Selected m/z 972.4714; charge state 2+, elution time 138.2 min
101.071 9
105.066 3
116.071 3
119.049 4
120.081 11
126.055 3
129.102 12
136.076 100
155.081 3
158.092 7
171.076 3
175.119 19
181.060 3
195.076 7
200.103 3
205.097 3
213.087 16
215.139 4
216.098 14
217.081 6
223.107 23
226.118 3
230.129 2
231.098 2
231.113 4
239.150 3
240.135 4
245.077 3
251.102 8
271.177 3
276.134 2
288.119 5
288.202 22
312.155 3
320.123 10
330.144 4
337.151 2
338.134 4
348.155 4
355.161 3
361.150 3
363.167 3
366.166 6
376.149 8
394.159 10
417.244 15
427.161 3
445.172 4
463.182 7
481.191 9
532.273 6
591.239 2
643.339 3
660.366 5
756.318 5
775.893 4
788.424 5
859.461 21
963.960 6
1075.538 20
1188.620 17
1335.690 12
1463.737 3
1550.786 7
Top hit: [+42.0106]-TSYSQFLTDAQKDELR [firm]
Molecular formula: C84H130N22O31; Error: +0.5 ppm; Bond coverage: 13 of 15; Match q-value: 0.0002; Organism: Brugia malayi; Neutral mass: 1942.928 Da
Ions assigned:
101.071 9 Imm-Q
105.066 3 none
116.071 3 a1
119.049 4 none
120.081 11 Imm-F
126.055 3 none
129.102 12 none
136.076 100 Imm-Y
155.081 3 none
158.092 7 y1-17
171.076 3 none
175.119 19 y1
181.060 3 none
195.076 7 none
200.103 3 AQ internal
205.097 3 none
213.087 16 b2-18
215.139 4 LT internal
216.098 14 SQ internal
217.081 6 TD internal
223.107 23 SY-28 internal
226.118 3 none
230.129 2 none
231.098 2 b2
231.113 4 none
239.150 3 none
240.135 4 none
245.077 3 DE internal
251.102 8 SY internal
271.177 3 y2-17
276.134 2 QF internal
288.119 5 TDA internal
288.202 22 y2
312.155 3 none
320.123 10 SYS-18 internal
330.144 4 none
337.151 2 none
338.134 4 SYS internal
348.155 4 none
355.161 3 none
361.150 3 none
363.167 3 SQF internal
366.166 6 a3
376.149 8 b3-18
394.159 10 b3
417.244 15 y3
427.161 3 none
445.172 4 none
463.182 7 b4-18
481.191 9 b4
532.273 6 y4
591.239 2 b5-18
643.339 3 y5-17
660.366 5 y5
756.318 5 b6
775.893 4 y13^2
788.424 5 y6
859.461 21 y7
963.960 6 p-17^2
1075.538 20 y9
1188.620 17 y10
1335.690 12 y11
1463.737 3 y12
1550.786 7 y13

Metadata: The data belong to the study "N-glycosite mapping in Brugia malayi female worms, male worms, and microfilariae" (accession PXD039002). Sample species: Brugia malayi. Recorded for this sample: material: whole worms; time: adult male; treatment: PNGase F deglycosylation in 18O water; extract: total tryptic peptides (no enrichment). Protease: trypsin. Measured on Q Exactive.